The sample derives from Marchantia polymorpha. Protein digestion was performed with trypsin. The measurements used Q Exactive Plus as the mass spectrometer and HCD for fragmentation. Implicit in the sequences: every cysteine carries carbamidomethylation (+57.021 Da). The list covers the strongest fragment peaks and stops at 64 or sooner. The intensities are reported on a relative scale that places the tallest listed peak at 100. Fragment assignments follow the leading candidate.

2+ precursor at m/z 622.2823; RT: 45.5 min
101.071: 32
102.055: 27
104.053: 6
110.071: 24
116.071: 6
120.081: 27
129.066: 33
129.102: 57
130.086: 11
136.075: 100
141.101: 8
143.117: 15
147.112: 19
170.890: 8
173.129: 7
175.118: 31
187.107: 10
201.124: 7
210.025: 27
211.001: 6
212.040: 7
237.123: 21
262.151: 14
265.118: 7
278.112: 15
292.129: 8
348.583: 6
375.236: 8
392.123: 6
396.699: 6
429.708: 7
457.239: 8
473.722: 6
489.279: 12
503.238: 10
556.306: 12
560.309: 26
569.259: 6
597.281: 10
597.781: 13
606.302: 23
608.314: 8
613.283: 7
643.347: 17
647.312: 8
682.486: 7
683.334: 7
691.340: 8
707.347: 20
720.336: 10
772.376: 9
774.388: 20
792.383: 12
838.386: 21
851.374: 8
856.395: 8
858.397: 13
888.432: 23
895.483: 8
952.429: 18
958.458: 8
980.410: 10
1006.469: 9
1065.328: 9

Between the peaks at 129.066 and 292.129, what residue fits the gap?
Peak-to-peak difference 163.063; matches tyrosine (Y), residue mass 163.063.

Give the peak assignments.
175.118  y1
262.151  y2
375.236  y3
489.279  y4
560.309  y5
707.347  y6
838.386  y7
952.429  y8
129.066  b2
292.129  b3
643.347  y6-CH4SO
774.388  y7-CH4SO
888.432  y8-CH4SO
101.071  a2
613.283  precursor-H2O²⁺
104.053  Imm-M
136.075  Imm-Y

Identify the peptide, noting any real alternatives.
  GAYNMM[+15.9949]ANLSR, near certain

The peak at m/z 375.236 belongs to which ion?
m/z 375.236 is y3: the last 3 residues (LSR), charge 1+.

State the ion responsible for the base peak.
m/z 136.075 is due to Imm-Y, that is, the immonium ion of tyrosine.